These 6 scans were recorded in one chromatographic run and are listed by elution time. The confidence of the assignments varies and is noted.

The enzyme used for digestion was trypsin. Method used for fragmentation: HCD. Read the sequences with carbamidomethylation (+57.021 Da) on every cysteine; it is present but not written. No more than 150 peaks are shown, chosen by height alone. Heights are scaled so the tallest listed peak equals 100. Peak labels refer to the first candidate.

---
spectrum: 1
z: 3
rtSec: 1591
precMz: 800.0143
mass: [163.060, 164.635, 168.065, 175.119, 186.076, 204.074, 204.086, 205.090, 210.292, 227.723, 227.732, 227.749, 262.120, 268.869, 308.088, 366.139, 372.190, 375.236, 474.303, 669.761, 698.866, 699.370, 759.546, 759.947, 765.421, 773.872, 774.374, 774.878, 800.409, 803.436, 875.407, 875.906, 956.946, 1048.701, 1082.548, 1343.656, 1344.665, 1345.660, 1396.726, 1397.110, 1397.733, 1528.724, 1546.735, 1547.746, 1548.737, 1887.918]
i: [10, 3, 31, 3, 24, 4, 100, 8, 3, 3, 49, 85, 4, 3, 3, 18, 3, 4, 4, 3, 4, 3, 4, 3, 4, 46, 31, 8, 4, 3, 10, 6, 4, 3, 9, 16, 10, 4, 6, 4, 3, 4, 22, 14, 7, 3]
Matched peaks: 175.119 is y1; 375.236 is y3; 474.303 is y4; 765.421 is y6; 1082.548 is y9; 262.120 is b2; 168.065 is HexNAc-2H2O; 186.076 is HexNAc-H2O; 204.086 is HexNAc; 366.139 is HexHexNAc; 773.872 is Y1 2+; 875.407 is Y2 2+; 1343.656 is Y0; 1546.735 is Y1; 205.090 is HexNAc isotope; 774.374 is Y1 2+ isotope; 774.878 is Y1 2+ 2nd isotope; 875.906 is Y2 2+ isotope; 1344.665 is Y0 isotope; 1345.660 is Y0 2nd isotope; 1547.746 is Y1 isotope; 1548.737 is Y1 2nd isotope
Assignment: FN[Glycan:HexNAc2Hex4]STEYQVVTR
Confidence: 90%
Could also be: nothing close

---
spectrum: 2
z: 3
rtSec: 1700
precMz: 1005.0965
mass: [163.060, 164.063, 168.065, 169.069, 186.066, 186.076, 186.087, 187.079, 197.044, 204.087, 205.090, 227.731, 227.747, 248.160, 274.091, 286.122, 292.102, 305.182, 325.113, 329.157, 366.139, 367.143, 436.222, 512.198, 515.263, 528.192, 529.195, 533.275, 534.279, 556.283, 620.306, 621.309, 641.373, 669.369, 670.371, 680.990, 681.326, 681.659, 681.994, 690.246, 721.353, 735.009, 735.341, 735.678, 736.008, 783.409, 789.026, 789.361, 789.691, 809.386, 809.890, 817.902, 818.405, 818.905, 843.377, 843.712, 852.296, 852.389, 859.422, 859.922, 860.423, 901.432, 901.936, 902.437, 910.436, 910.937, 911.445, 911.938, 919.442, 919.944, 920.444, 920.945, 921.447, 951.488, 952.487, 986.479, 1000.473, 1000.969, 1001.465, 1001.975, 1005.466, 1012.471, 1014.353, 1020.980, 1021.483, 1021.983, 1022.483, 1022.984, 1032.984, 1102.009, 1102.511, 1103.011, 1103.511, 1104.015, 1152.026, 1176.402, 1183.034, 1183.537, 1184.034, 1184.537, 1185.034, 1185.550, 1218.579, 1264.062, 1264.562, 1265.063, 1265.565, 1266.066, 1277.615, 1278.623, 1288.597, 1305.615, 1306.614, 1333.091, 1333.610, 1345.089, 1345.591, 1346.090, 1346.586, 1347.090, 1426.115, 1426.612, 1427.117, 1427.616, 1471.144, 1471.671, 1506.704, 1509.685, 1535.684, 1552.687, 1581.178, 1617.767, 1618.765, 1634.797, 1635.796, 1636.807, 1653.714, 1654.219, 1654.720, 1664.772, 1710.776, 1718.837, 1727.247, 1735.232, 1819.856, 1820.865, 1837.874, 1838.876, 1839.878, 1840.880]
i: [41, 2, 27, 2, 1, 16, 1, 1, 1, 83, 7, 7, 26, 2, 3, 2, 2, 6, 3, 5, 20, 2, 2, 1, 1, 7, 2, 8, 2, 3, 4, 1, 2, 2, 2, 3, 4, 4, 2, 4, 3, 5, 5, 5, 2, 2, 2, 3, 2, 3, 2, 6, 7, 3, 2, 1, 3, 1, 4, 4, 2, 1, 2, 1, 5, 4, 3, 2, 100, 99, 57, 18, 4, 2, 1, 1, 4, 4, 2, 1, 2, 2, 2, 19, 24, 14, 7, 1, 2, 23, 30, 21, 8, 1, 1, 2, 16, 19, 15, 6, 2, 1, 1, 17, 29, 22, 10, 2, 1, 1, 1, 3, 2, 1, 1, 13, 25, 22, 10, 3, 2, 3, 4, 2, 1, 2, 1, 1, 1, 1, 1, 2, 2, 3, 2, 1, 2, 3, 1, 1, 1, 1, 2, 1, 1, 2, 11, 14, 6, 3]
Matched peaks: 248.160 is y2; 305.182 is y3; 436.222 is y4; 533.275 is y5; 620.306 is y6; 721.353 is y7; 329.157 is b3; 556.283 is b5; 669.369 is b6; 783.409 is b7; 515.263 is y5-H2O; 1471.671 is b14-NH3; 641.373 is a6; 168.065 is HexNAc-2H2O; 186.076 is HexNAc-H2O; 204.087 is HexNAc; 366.139 is HexHexNAc; 528.192 is Hex2HexNAc; 680.990 is Y2 3+; 735.009 is Y3 3+; 789.026 is Y4 3+; 817.902 is Y0 2+; 919.442 is Y1 2+; 1020.980 is Y2 2+; 1102.009 is Y3 2+; 1183.034 is Y4 2+; 1264.062 is Y5 2+; 1634.797 is Y0; 1837.874 is Y1; 286.122 is int PMG; 169.069 is HexNAc-2H2O isotope; 187.079 is HexNAc-H2O isotope; 205.090 is HexNAc isotope; 367.143 is HexHexNAc isotope; 529.195 is Hex2HexNAc isotope; 534.279 is y5 isotope; 621.309 is y6 isotope; 670.371 is b6 isotope; 681.326 is Y2 3+ isotope; 681.659 is Y2 3+ 2nd isotope; 681.994 is Y2 3+ 3rd isotope; 735.341 is Y3 3+ isotope; 735.678 is Y3 3+ 2nd isotope; 736.008 is Y3 3+ 3rd isotope; 789.361 is Y4 3+ isotope; 789.691 is Y4 3+ 2nd isotope; 818.405 is Y0 2+ isotope; 818.905 is Y0 2+ 2nd isotope; 919.944 is Y1 2+ isotope; 920.444 is Y1 2+ 2nd isotope; 920.945 is Y1 2+ 3rd isotope; 1021.483 is Y2 2+ isotope; 1021.983 is Y2 2+ 2nd isotope; 1022.483 is Y2 2+ 3rd isotope; 1102.511 is Y3 2+ isotope; 1103.011 is Y3 2+ 2nd isotope; 1103.511 is Y3 2+ 3rd isotope; 1183.537 is Y4 2+ isotope; 1184.034 is Y4 2+ 2nd isotope; 1184.537 is Y4 2+ 3rd isotope; 1264.562 is Y5 2+ isotope; 1265.063 is Y5 2+ 2nd isotope; 1265.565 is Y5 2+ 3rd isotope; 1635.796 is Y0 isotope; 1636.807 is Y0 2nd isotope; 1838.876 is Y1 isotope; 1839.878 is Y1 2nd isotope; 1840.880 is Y1 3rd isotope
Assignment: RGDLNINMTSPMGTK, glycosylated (about 1378 Da of glycan, composition uncertain)
Confidence: 90%
Could also be: nothing close

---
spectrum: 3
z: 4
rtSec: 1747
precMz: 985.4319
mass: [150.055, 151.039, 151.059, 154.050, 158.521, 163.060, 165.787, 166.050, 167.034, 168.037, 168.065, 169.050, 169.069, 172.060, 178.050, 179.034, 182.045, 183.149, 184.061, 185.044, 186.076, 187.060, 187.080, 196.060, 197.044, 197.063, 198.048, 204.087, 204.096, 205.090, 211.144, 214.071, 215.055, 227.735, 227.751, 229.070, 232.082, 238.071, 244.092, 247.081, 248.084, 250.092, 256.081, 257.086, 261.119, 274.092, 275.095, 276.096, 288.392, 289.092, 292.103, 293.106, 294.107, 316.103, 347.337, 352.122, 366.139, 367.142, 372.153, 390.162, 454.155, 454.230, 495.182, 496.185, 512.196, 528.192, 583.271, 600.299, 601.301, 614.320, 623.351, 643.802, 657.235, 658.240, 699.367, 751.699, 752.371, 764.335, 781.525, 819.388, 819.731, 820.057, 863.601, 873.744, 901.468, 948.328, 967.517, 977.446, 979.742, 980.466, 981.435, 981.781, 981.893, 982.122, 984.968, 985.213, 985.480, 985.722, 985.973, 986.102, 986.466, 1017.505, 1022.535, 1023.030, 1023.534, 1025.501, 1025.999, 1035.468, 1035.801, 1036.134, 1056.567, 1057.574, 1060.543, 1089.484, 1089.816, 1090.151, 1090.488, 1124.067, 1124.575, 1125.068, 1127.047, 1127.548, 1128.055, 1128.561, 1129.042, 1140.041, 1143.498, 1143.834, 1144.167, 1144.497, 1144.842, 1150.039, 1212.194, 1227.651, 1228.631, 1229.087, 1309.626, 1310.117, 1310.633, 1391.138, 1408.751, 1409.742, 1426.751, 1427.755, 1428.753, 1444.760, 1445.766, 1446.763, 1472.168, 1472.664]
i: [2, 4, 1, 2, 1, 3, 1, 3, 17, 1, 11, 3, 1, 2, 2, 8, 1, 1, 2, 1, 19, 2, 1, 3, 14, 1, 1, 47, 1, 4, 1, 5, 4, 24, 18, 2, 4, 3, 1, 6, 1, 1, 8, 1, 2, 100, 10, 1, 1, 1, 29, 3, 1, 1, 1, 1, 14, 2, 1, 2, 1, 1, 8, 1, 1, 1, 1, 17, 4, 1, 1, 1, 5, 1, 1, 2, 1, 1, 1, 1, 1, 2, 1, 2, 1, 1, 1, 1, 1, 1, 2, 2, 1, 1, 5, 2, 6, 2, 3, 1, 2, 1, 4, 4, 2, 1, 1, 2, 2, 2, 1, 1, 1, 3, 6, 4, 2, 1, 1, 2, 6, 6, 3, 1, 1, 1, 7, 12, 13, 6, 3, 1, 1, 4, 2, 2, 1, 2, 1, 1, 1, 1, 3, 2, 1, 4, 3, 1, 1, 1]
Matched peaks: none made
Assignment: none found

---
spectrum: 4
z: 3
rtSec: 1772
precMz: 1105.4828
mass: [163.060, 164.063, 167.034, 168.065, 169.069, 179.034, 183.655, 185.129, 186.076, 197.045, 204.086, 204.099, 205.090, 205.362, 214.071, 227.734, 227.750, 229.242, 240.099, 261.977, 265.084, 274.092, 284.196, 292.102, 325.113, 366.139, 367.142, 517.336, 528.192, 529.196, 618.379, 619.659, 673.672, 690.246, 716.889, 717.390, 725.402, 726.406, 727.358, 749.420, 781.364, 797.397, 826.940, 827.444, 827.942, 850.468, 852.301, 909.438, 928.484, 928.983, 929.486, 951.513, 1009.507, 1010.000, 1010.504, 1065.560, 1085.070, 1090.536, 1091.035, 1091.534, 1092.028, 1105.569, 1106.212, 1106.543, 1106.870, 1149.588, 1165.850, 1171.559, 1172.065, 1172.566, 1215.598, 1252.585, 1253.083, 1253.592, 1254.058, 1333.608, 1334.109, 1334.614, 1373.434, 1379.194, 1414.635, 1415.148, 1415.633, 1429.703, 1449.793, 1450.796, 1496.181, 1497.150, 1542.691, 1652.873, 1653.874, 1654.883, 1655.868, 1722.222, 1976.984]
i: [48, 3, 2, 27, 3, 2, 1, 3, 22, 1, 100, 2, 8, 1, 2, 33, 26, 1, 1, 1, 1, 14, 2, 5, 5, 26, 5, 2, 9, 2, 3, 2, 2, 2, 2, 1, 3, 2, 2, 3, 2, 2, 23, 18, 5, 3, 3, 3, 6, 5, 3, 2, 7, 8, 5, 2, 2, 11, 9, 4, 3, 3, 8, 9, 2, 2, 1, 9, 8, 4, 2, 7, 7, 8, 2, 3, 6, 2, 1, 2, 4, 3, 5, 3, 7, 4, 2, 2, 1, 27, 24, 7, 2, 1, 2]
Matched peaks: 517.336 is y5; 618.379 is y6; 749.420 is y7; 850.468 is y8; 951.513 is y9; 1065.560 is y10; 185.129 is b2; 284.196 is b3; 1149.588 is y11-NH3; 168.065 is HexNAc-2H2O; 186.076 is HexNAc-H2O; 204.086 is HexNAc; 366.139 is HexHexNAc; 528.192 is Hex2HexNAc; 725.402 is Y0 2+; 727.358 is Y4 3+; 781.364 is Y5 3+; 826.940 is Y1 2+; 928.484 is Y2 2+; 1009.507 is Y3 2+; 1090.536 is Y4 2+; 1171.559 is Y5 2+; 1449.793 is Y0; 1652.873 is Y1; 169.069 is HexNAc-2H2O isotope; 205.090 is HexNAc isotope; 367.142 is HexHexNAc isotope; 529.196 is Hex2HexNAc isotope; 827.444 is Y1 2+ isotope; 827.942 is Y1 2+ 2nd isotope; 928.983 is Y2 2+ isotope; 929.486 is Y2 2+ 2nd isotope; 1091.035 is Y4 2+ isotope; 1091.534 is Y4 2+ 2nd isotope; 1092.028 is Y4 2+ 3rd isotope; 1172.065 is Y5 2+ isotope; 1172.566 is Y5 2+ 2nd isotope; 1450.796 is Y0 isotope; 1653.874 is Y1 isotope; 1654.883 is Y1 2nd isotope
Assignment: LAVTNTTMTGTVLK with an N-glycan of about 1865 Da, composition not settled
Confidence: 90%
Could also be: nothing close

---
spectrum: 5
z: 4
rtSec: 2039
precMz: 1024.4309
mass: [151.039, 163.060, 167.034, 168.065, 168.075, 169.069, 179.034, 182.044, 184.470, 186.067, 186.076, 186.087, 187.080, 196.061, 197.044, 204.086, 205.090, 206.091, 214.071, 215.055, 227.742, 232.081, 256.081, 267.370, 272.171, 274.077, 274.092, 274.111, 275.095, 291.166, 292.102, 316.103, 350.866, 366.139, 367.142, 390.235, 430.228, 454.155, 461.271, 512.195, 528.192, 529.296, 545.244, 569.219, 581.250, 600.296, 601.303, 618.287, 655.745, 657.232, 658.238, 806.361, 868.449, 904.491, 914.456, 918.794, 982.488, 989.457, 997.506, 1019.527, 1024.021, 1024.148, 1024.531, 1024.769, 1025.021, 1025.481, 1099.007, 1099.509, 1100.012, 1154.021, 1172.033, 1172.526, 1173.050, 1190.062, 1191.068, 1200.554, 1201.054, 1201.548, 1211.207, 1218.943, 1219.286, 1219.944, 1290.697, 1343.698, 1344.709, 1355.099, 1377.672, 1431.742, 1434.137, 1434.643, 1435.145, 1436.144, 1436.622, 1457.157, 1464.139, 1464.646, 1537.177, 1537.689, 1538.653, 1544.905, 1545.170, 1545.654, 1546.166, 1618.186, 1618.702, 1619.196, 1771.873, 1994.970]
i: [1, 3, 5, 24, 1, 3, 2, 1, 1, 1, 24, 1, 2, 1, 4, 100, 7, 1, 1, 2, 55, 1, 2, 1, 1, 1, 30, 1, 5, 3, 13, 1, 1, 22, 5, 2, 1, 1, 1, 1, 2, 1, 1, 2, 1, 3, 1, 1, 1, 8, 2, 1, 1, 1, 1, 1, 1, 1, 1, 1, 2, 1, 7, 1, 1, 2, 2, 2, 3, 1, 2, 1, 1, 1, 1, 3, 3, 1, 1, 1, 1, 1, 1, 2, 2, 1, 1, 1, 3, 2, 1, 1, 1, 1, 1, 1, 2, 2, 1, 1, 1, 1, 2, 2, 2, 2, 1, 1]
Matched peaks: 291.166 is y3; 390.235 is y4; 461.271 is y5; 904.491 is y9; 1019.527 is y10; 1343.698 is y13; 168.065 is HexNAc-2H2O; 186.076 is HexNAc-H2O; 204.086 is HexNAc; 274.092 is NeuAc-H2O; 292.102 is NeuAc; 366.139 is HexHexNAc; 512.195 is HexHexNAcFuc; 528.192 is Hex2HexNAc; 657.232 is HexHexNAcNeuAc; 1099.007 is Y1 2+; 1172.033 is Y1+Fuc 2+; 1200.554 is Y2 2+; 169.069 is HexNAc-2H2O isotope; 187.080 is HexNAc-H2O isotope; 205.090 is HexNAc isotope; 206.091 is HexNAc 2nd isotope; 275.095 is NeuAc-H2O isotope; 367.142 is HexHexNAc isotope; 658.238 is HexHexNAcNeuAc isotope; 1099.509 is Y1 2+ isotope; 1100.012 is Y1 2+ 2nd isotope; 1172.526 is Y1+Fuc 2+ isotope; 1201.054 is Y2 2+ isotope; 1201.548 is Y2 2+ 2nd isotope; 1344.709 is y13 isotope
Assignment: TN[Glycan:HexNAc5Hex4Fuc1NeuAc1]STCSPNLDACLVAVSGK
Confidence: 90%
Could also be: nothing close

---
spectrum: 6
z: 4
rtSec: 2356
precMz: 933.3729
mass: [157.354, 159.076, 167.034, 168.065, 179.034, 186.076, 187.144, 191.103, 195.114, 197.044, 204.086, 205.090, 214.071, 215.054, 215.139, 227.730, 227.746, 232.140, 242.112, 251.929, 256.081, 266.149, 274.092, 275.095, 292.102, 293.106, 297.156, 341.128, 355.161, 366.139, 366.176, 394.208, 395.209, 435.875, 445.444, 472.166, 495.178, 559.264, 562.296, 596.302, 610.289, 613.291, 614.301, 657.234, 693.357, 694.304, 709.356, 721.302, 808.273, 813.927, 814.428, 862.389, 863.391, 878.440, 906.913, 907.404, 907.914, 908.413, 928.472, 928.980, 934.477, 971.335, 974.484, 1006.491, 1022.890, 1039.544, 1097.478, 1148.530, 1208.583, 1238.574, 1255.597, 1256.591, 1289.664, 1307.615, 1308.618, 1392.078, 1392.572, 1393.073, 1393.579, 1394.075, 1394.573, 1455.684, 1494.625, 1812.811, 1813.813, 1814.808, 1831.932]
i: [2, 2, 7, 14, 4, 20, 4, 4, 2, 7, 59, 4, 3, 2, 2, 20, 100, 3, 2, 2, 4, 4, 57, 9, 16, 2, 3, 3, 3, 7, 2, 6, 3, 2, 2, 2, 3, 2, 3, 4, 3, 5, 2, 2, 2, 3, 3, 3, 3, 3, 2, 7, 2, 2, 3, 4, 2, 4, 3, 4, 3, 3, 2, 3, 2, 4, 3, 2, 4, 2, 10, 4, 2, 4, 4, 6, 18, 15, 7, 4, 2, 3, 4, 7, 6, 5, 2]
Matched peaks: none made
Assignment: none found